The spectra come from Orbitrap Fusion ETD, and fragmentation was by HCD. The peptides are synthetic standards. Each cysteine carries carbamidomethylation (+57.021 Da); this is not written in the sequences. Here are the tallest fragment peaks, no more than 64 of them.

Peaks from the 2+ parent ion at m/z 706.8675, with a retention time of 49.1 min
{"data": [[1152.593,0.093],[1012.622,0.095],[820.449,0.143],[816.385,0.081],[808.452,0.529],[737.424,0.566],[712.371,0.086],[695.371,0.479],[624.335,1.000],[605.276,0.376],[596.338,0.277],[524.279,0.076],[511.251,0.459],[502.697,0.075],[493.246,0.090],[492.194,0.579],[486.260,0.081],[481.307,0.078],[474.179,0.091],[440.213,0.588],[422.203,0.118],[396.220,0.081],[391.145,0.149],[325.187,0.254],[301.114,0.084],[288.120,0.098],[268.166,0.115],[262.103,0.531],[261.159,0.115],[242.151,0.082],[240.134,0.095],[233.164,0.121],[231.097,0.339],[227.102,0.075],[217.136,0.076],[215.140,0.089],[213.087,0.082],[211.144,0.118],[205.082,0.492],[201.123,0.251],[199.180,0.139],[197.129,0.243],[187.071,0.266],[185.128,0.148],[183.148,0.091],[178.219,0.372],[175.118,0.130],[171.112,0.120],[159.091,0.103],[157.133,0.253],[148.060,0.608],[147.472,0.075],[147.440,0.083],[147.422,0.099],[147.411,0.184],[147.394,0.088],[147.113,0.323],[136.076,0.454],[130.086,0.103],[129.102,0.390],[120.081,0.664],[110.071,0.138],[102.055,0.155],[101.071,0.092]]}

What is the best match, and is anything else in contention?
{"ALPGGLDAIITEGGE": "secure"}

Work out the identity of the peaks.
102.055 is imm E | 148.060 is y1 | 157.133 is a2 | 185.128 is b2 | 187.071 is y2-18 | 205.082 is y2 | 262.103 is y3 | 268.166 is internal LPG | 288.120 is internal TEG | 325.187 is internal LPGG | 391.145 is y4 | 396.220 is b5 | 440.213 is internal PGGLD | 474.179 is y5-18 | 492.194 is y5 | 511.251 is internal PGGLDA | 596.338 is a7 | 605.276 is y6 | 624.335 is b7 | 695.371 is b8 | 808.452 is b9

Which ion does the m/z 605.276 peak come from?
What appears at m/z 605.276 is y6, namely the last 6 residues (ITEGGE), charge 1+.

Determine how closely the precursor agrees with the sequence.
Against the calculated m/z of 706.8670, the error is +0.7 ppm.

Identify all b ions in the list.
b2, b5, b7, b8 and b9.